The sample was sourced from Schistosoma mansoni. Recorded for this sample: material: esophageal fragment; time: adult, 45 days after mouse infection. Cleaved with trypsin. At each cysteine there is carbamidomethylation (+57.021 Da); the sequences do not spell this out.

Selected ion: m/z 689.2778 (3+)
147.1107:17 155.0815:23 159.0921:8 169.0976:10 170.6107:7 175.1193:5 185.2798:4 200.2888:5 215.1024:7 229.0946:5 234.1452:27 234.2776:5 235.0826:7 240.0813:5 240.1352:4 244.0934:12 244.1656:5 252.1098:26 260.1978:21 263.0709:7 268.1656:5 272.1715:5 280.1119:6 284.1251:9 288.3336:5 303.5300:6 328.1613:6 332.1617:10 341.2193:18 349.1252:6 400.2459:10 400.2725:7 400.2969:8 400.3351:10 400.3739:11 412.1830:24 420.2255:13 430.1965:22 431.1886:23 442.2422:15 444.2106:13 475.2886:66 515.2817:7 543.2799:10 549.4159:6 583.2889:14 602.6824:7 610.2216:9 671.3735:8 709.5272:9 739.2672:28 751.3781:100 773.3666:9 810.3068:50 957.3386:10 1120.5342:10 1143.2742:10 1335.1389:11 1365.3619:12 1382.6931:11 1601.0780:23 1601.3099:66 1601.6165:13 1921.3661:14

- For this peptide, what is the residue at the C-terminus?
  Lysine, K.

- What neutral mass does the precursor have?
  2064.812 Da, i.e. (m/z − 1.00728) × 3.

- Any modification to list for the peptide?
  Yes, it has oxidation on M8.

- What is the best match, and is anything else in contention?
  1. NHNEDEAM[+15.9949]DQDPAYWSK	firm

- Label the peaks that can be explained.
  y1 at 147.1107 | imm. W at 159.0921 | y2 at 234.1452 | b2-NH3 at 235.0826 | b2 at 252.1098 | internal DPA at 284.1251 | internal PAY at 332.1617 | b3-NH3 at 349.1252 | internal QDPA at 412.1830 | y3 at 420.2255 | y4 at 583.2889 | b5 at 610.2216 | b6 at 739.2672 | y6 at 751.3781 | b7 at 810.3068 | b8 at 957.3386

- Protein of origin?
  Putative alpha-glucosidase (A0A3Q0KD49), residues 623 to 639.